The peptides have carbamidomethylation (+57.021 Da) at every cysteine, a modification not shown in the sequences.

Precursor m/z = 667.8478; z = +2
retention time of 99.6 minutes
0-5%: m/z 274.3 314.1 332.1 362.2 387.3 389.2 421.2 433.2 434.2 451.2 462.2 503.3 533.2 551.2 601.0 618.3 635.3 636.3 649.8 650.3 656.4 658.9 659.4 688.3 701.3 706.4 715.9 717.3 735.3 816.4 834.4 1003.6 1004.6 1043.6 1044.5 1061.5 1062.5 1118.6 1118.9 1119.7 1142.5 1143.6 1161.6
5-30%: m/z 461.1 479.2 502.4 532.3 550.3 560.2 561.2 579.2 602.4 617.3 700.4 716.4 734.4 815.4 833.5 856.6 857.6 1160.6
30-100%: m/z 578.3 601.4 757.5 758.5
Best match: ESDFVGVVDLVR (almost certain)
Modified residues: none | Backbone bonds with an ion: 9 of 11 | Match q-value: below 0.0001 | From protein: Elongation factor G, mitochondrial (AB1Y20_018952, A0AB34JSS2) | Organism: Prymnesium parvum
Fragment assignments: 757.5 y7; 601.4 y5; 578.3 b5; 758.5 y7 isotope; 560.2 b5-H2O; 502.4 y4; 856.6 y8; 716.4 b7-H2O; 461.1 b4-H2O; 734.4 b7; 602.4 y5 isotope; 617.3 b6-H2O; 857.6 y8 isotope; 700.4 y6; 579.2 b5 isotope; 833.5 b8; 479.2 b4; 815.4 b8-H2O; 550.3 a5; 1160.6 b11; 274.3 y2; 387.3 y3; 451.2 a4; 635.3 b6; 717.3 b7-H2O isotope; 658.9 prec-H2O++; 332.1 b3; 503.3 y4 isotope; 735.3 b7 isotope; 618.3 b6-H2O isotope; 1003.6 y9; 1061.5 b10; 1161.6 b11 isotope; 834.4 b8 isotope; 462.2 b4-H2O isotope; 816.4 b8-H2O isotope; 701.3 y6 isotope; 1062.5 b10 isotope; 1004.6 y9 isotope; 636.3 b6 isotope

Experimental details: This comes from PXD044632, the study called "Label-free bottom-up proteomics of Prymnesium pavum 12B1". Biological source: Prymnesium parvum. Protease for the digest: trypsin. MS2 spectra: CID, acquired on Orbitrap Fusion. Fragment tolerance: 0.5 m/z.